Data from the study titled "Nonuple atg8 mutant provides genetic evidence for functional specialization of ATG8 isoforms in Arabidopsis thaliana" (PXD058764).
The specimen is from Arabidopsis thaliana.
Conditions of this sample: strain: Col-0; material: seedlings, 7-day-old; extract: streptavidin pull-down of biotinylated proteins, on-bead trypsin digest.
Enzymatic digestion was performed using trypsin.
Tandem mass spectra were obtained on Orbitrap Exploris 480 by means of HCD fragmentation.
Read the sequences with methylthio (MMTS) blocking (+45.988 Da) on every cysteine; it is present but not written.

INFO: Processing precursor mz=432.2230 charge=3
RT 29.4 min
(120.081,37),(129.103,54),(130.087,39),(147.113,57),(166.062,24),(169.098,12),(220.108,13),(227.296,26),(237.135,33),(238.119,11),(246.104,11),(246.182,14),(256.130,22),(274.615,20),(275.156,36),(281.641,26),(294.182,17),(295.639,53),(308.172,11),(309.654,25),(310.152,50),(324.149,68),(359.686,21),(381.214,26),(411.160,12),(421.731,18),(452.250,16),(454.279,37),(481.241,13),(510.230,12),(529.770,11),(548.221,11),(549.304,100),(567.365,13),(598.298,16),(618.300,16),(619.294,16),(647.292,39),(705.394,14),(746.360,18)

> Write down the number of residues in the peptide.
Number of residues: 12.

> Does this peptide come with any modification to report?
No, none.

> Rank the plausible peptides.
1. VHSEHGVPASFK (prob. 0.99)

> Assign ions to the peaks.
F immonium: 120.081
y1-H2O: 129.103
y1-NH3: 130.087
y1: 147.113
PA internal: 169.098
b2: 237.135
PAS-H2O internal: 238.119
PAS internal: 256.130
y5 2+: 275.156
y2: 294.182
b5 2+: 295.639
b6 2+: 324.149
y3: 381.214
y8 2+: 421.731
y4: 452.250
y10 2+: 529.770
y5: 549.304
y11 2+: 598.298
a6: 619.294
b6: 647.292
y7: 705.394
b7: 746.360

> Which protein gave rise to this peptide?
Phosphoglucan, water dikinase, chloroplastic (GWD3, Q6ZY51), residues 896 to 907 (not unique: other genes encoding it, 4).

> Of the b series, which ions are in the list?
b2, b5, b6 and b7.

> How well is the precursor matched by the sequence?
Calculation gives m/z 432.2228, hence an error of +0.5 ppm.